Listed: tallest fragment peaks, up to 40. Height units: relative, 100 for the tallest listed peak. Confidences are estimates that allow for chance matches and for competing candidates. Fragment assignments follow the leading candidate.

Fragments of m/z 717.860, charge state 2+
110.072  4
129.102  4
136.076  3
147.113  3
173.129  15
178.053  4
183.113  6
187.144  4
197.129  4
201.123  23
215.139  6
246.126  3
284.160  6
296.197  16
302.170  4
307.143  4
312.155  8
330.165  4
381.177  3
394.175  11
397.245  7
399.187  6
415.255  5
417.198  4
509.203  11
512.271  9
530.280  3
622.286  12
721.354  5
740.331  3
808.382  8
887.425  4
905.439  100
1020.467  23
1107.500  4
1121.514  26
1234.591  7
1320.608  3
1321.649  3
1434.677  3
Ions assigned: 905.439 is y8+; 1121.514 is y10+; 1020.467 is y9+; 201.123 is b2+; 296.197 is b3-H2O+; 173.129 is a2+; 622.286 is y5+; 509.203 is y4+; 394.175 is y3+; 512.271 is b5-H2O+; 808.382 is y7+; 312.155 is internal LTD-H2O; 1234.591 is y11+; 397.245 is b4-H2O+; 284.160 is internal PSV; 215.139 is internal LT; 399.187 is internal DPSV; 183.113 is b2-H2O+; 415.255 is b4+; 721.354 is y6+; 330.165 is internal LTD; 417.198 is internal SLTD; 307.143 is y2+; 887.425 is y8-H2O+; 187.144 is internal LT-CO; 197.129 is internal LT-H2O; 302.170 is internal SLT; 129.102 is y1-H2O+; 530.280 is b5+; 147.113 is y1+
Putative peptide: LSLTDPSVLDSC(cam)K [99%]
Formula: C60H103N15O23S; Monoisotopic mass: 1433.7072 Da; Bond coverage: 11 of 12; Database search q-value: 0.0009; Observed mass: 1433.705 Da; Specificity: one end was not made by the enzyme; Order not shown by the fragments: L1-S2

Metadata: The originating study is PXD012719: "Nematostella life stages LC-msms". The sample was prepared from Nematostella vectensis. Protease for the digest: trypsin. Instrument for these spectra: Q Exactive. Multiply charged fragments may be listed at their singly charged m/z, since the data were charge-deconvoluted.